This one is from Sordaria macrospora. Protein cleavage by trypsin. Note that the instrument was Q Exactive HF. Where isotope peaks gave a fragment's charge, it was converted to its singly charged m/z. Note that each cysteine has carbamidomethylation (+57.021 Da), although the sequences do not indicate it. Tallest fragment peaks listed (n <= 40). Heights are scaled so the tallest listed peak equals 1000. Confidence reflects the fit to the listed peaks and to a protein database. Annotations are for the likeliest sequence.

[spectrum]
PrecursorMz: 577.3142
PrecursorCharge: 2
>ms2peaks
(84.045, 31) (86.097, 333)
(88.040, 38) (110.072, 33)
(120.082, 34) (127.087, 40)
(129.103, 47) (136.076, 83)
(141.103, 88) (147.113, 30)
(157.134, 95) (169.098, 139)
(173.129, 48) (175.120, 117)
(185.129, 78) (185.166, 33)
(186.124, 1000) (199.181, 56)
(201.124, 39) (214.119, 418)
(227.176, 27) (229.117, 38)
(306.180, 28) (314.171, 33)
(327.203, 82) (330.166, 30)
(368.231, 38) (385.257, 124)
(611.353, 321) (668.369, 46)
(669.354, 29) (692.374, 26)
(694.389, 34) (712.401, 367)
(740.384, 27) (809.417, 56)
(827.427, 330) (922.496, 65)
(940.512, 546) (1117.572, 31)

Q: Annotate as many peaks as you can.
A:
m/z 84.045: immonium E-H2O
m/z 86.097: immonium L/I
m/z 88.040: immonium D
m/z 175.120: y1
m/z 186.124: a2
m/z 201.124: internal LD-CO
m/z 214.119: b2
m/z 229.117: internal LD
m/z 306.180: y5++
m/z 327.203: b3
m/z 330.166: internal LDT
m/z 368.231: y3-NH3
m/z 385.257: y3
m/z 611.353: y5
m/z 694.389: y6-H2O
m/z 712.401: y6
m/z 809.417: y7-H2O
m/z 827.427: y7
m/z 922.496: y8-H2O
m/z 940.512: y8

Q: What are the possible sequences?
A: NVLDTPEPLR [firm]

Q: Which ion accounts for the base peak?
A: The peak at m/z 186.124 is a2: the first 2 residues (NV), charge 1+, minus CO.

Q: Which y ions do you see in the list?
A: y1, y3, y5, y6, y7 and y8.